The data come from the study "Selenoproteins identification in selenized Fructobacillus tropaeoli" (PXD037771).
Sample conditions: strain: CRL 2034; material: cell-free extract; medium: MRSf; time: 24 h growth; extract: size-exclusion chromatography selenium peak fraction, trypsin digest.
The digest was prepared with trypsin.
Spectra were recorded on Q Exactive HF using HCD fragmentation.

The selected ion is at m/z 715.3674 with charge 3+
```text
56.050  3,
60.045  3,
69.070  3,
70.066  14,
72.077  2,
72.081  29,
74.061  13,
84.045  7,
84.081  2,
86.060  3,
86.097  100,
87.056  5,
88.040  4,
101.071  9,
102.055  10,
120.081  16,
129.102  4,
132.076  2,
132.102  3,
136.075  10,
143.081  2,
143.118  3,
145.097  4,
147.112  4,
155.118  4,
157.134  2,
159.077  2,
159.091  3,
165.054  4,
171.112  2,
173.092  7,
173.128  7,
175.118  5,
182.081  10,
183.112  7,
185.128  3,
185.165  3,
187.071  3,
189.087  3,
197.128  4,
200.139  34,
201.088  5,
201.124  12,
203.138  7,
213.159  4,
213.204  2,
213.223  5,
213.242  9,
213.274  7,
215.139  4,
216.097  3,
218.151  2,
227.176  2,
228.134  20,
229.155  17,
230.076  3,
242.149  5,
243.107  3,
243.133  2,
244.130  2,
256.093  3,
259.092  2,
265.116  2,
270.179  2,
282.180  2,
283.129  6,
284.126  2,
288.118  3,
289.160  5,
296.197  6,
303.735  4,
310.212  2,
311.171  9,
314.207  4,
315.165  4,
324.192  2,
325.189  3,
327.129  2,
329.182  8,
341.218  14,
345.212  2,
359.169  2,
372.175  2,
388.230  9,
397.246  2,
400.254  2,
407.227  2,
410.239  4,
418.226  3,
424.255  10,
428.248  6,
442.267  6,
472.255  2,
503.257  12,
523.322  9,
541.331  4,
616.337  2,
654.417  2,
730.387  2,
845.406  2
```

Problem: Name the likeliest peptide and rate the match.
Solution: NLLTVIADSAETADNIDVNR
Probability correct: 99%
Runners-up: -

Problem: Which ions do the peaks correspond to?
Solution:
- 60.045: immonium S
- 72.081: immonium V
- 74.061: immonium T
- 84.045: immonium E-H2O
- 86.097: immonium L/I
- 87.056: a1
- 88.040: immonium D
- 102.055: immonium E
- 145.097: TA-CO internal
- 157.134: IA-CO internal
- 159.077: SA internal
- 173.092: TA internal
- 173.128: TV-CO internal
- 175.118: y1
- 183.112: TV-H2O internal
- 185.128: IA internal
- 185.165: VI-CO internal
- 187.071: AD internal
- 197.128: LT-H2O internal
- 200.139: a2
- 201.088: AE internal
- 201.124: TV internal
- 213.159: VI internal
- 215.139: LT internal
- 227.176: LL internal
- 228.134: b2
- 230.076: DN internal
- 288.118: SAE internal
- 289.160: y2
- 296.197: LTV-H2O internal
- 314.207: LTV internal
- 324.192: b3-NH3
- 341.218: b3
- 388.230: y3
- 424.255: b4-H2O
- 442.267: b4
- 503.257: y4
- 523.322: b5-H2O
- 541.331: b5
- 616.337: y5
- 654.417: b6
- 730.387: y6
- 845.406: y7

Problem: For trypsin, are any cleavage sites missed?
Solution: Zero.

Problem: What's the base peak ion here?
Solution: You are looking at immonium L/I at m/z 86.097, which corresponds to the immonium ion of leucine or isoleucine.

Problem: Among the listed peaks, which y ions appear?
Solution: y1, y2, y3, y4, y5, y6 and y7.